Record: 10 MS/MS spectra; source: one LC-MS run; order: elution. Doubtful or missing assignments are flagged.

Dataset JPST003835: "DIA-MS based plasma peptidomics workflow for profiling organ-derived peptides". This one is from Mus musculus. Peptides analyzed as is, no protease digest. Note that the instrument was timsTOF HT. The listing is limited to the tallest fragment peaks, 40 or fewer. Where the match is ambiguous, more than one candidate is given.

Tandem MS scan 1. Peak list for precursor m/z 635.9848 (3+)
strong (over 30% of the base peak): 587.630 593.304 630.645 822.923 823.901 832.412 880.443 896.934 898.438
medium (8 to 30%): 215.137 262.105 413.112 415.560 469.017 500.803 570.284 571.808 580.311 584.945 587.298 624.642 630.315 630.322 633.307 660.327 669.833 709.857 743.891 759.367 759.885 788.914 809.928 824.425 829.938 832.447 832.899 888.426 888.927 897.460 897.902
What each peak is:
| m/z | ion |
|---|---|
| 262.105 | y2 |
| 832.412 | y14++ |
| 896.934 | y15++ |
| 570.284 | b5 |
| 571.808 | b9++ |
| 743.891 | b12++ |
| 822.923 | b14++ |
| 880.443 | b15++ |
| 660.327 | y11-NH3++ |
| 709.857 | y12-NH3++ |
| 823.901 | y14-NH3++ |
| 888.426 | y15-NH3++ |
| 215.137 | a2 |
| 630.315 | prec-NH3+++ |
| 888.927 | y15-NH3++ iso1 |
Plausible peptides:
- IENNVPRYRKTDSADQ (confidence 0.90)
Formula: C79H128N26O29
Theoretical neutral mass: 1904.9341 Da
Backbone bonds with an ion: 7 of 15
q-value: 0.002
Protein: Embigin (Emb, P21995)
Observed mass: 1904.933 Da
Order not shown by the fragments: N3-V5, P6-R9, K10-D12, S13-A14

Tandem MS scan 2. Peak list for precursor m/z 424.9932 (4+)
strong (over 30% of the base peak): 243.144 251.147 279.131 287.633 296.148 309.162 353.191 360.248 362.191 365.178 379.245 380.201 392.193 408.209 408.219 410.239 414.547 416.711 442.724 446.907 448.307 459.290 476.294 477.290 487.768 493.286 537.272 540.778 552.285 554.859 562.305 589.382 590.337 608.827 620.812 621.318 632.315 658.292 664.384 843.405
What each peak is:
| m/z | ion |
|---|---|
| 251.147 | b2 |
| 379.245 | b3 |
| 493.286 | b4 |
| 590.337 | b5 |
| 608.827 | b11++ |
Plausible peptides:
- IHKNPNASEPKHLLV (confidence 0.90)
Formula: C76H125N23O21
Theoretical neutral mass: 1695.9420 Da
Backbone bonds with an ion: 5 of 14
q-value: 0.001
Protein: Sodium/potassium-transporting ATPase subunit alpha-1 (Atp1a1, Q8VDN2)
Observed mass: 1695.944 Da
Order not shown by the fragments: I1-H2, N6-K11, H12-V15

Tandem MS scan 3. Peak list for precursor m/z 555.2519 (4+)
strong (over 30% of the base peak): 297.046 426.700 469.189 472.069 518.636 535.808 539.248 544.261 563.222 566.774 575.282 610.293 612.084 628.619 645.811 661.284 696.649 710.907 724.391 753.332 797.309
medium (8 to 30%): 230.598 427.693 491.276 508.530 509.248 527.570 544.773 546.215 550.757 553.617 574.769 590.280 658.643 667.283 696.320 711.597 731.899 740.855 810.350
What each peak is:
| m/z | ion |
|---|---|
| 566.774 | y10++ |
| 610.293 | y11++ |
| 645.811 | y12++ |
| 696.320 | y19+++ |
| 230.598 | b4++ |
| 797.309 | b7 |
| 563.222 | b11-H2O++ |
| 550.757 | prec-H2O++++ |
| 509.248 | internal EHKN |
Plausible peptides:
- MDGRYSSMASGFRSSEHKNA (confidence 0.90)
Formula: C90H140N30O32S2
Theoretical neutral mass: 2216.9691 Da
Backbone bonds with an ion: 6 of 19
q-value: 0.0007
Protein: PDZK1-interacting protein 1 (Pdzk1ip1, Q9CQH0)
Observed mass: 2216.978 Da
Order not shown by the fragments: D2-R4, Y5-S7, G11-A20

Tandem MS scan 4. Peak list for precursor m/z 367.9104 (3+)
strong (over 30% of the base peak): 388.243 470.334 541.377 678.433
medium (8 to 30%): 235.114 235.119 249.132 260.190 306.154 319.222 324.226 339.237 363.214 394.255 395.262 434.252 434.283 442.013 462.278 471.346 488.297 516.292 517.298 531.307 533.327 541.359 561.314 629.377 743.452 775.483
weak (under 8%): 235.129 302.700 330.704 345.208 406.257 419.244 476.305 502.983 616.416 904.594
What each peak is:
| m/z | ion |
|---|---|
| 470.334 | y4 |
| 541.377 | y5 |
| 678.433 | y6 |
| 775.483 | y7 |
| 388.243 | y7++ |
| 235.119 | internal PH |
| 306.154 | internal PHA |
| 324.226 | internal PLI |
| 363.214 | internal KPH |
| 434.252 | internal KPHA |
| 516.292 | internal PHAPL |
| 629.377 | internal PHAPLI |
Plausible peptides:
- VVKPHAPLIK (confidence 0.90)
Formula: C53H92N14O11
Theoretical neutral mass: 1100.7070 Da
Backbone bonds with an ion: 4 of 9
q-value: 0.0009
Observed mass: 1100.709 Da
Order not shown by the fragments: V1-K3, P7-K10

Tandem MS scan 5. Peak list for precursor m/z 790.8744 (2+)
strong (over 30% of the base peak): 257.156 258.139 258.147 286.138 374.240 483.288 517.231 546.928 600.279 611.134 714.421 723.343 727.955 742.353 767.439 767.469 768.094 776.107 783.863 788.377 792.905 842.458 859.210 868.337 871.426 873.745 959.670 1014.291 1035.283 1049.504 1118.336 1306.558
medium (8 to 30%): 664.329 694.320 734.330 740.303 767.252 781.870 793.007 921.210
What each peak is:
| m/z | ion |
|---|---|
| 374.240 | y3 |
| 842.458 | y7 |
| 742.353 | y13++ |
| 868.337 | b8 |
| 1306.558 | b12 |
| 258.147 | y2-NH3 |
| 781.870 | prec-H2O++ |
Plausible peptides:
- PPQDGEDEPELVQK (confidence 0.90)
Formula: C67H105N17O27
Theoretical neutral mass: 1579.7366 Da
Backbone bonds with an ion: 5 of 13
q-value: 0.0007
Protein: ATP-dependent Clp protease proteolytic subunit, mitochondrial (Clpp, O88696)
Observed mass: 1579.734 Da
Order not shown by the fragments: P2-D7, P9-L11, Q13-K14

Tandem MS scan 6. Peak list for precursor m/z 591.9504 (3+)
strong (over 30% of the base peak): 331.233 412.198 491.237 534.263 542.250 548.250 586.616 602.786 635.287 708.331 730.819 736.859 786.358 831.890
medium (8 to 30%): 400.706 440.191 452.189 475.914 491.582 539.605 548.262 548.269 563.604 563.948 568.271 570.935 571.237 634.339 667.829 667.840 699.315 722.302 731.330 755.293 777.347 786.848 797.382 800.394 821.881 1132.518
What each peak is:
| m/z | ion |
|---|---|
| 331.233 | y3 |
| 667.829 | y12++ |
| 800.394 | y15++ |
| 440.191 | b5 |
| 755.293 | b8 |
| 722.302 | b14++ |
| 786.358 | b15++ |
| 821.881 | b16++ |
| 777.347 | b15-H2O++ |
| 412.198 | a5 |
Plausible peptides:
- SSGAHGEEGSARMWKAL (confidence 0.90)
Formula: C74H116N24O25S
Theoretical neutral mass: 1772.8264 Da
Backbone bonds with an ion: 6 of 16
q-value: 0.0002
Protein: Cytochrome c oxidase subunit 6A1, mitochondrial (Cox6a1, P43024)
Observed mass: 1772.829 Da
Order not shown by the fragments: G3-H5, G6-E8, G9-W14

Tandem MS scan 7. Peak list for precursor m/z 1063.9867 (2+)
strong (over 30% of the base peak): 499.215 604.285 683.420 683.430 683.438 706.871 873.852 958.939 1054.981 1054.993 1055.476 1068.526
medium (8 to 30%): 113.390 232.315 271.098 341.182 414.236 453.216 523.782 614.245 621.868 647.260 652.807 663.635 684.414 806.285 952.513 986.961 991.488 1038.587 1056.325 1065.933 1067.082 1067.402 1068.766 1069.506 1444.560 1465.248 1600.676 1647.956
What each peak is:
| m/z | ion |
|---|---|
| 271.098 | y2 |
| 499.215 | y4 |
| 614.245 | y5 |
| 1444.560 | y12 |
| 1600.676 | y13 |
| 414.236 | b4 |
| 683.420 | b6 |
| 1054.981 | prec-H2O++ |
| 1055.476 | prec-NH3++ |
Plausible peptides:
- NTVVIRPQEEDMTDDLDH (confidence 0.90)
Formula: C87H139N25O35S
Theoretical neutral mass: 2125.9586 Da
Backbone bonds with an ion: 6 of 17
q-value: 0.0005
Protein: Glycine N-acyltransferase-like protein Keg1 (Keg1, Q9DCY0)
Observed mass: 2125.959 Da
Order not shown by the fragments: N1-V4, P7-T13, D15-L16, D17-H18

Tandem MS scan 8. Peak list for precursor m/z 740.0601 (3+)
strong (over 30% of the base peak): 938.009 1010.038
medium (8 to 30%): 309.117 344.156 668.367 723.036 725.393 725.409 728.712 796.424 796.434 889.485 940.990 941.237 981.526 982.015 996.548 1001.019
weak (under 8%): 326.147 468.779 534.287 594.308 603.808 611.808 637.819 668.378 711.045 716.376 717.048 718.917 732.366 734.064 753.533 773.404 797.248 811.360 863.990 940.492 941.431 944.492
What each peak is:
| m/z | ion |
|---|---|
| 668.378 | y6 |
| 725.393 | y7 |
| 796.434 | y8 |
| 996.548 | y10 |
| 889.485 | y16++ |
| 938.009 | y17++ |
| 981.526 | y18++ |
| 1010.038 | y19++ |
| 716.376 | y20+++ |
| 344.156 | b4 |
| 326.147 | b4-H2O |
Plausible peptides:
- AQGSPPLKEWQSLAGPHSSKL (confidence 0.90)
Formula: C99H156N28O30
Theoretical neutral mass: 2217.1542 Da
Backbone bonds with an ion: 9 of 20
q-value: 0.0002
Protein: Peroxisomal bifunctional enzyme (Ehhadh, Q9DBM2)
Observed mass: 2217.158 Da
Order not shown by the fragments: P6-Q11, S12-L13, P16-L21

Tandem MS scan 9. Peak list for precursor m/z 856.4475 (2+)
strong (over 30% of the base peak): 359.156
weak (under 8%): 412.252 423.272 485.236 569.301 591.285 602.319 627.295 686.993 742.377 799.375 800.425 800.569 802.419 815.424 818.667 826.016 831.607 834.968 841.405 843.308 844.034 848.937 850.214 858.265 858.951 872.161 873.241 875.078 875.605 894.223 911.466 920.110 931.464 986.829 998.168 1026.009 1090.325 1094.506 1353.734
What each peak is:
| m/z | ion |
|---|---|
| 359.156 | y3 |
| 412.252 | b4 |
| 1353.734 | b14 |
Plausible peptides:
- LAVQGPSVSSQVTVPEN (confidence 0.60)
Observed mass: 1710.880 Da

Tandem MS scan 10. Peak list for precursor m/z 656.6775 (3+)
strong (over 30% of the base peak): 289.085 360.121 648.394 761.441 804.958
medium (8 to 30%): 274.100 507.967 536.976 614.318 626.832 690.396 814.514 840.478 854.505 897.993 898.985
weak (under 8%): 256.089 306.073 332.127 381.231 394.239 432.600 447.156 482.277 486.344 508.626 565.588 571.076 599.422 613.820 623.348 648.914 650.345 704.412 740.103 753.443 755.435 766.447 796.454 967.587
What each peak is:
| m/z | ion |
|---|---|
| 486.344 | y4 |
| 599.422 | y5 |
| 814.514 | y8 |
| 648.394 | y12++ |
| 761.441 | y14++ |
| 804.958 | y15++ |
| 536.976 | y15+++ |
| 840.478 | y16++ |
| 897.993 | y17++ |
| 289.085 | b2 |
| 360.121 | b3 |
| 447.156 | b4 |
| 704.412 | y13-NH3++ |
| 796.454 | y15-NH3++ |
| 332.127 | a3 |
Plausible peptides:
- [Acetyl]-MDASPEPQQKGGTLVLVR (confidence 0.90)
Formula: C84H142N24O28S
Theoretical neutral mass: 1967.0146 Da
Backbone bonds with an ion: 8 of 17
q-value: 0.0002
Protein: Sulfate anion transporter 1 (Slc26a1, P58735)
Observed mass: 1967.011 Da
Order not shown by the fragments: P5-E6, P7-K10, G11-T13, V15-R18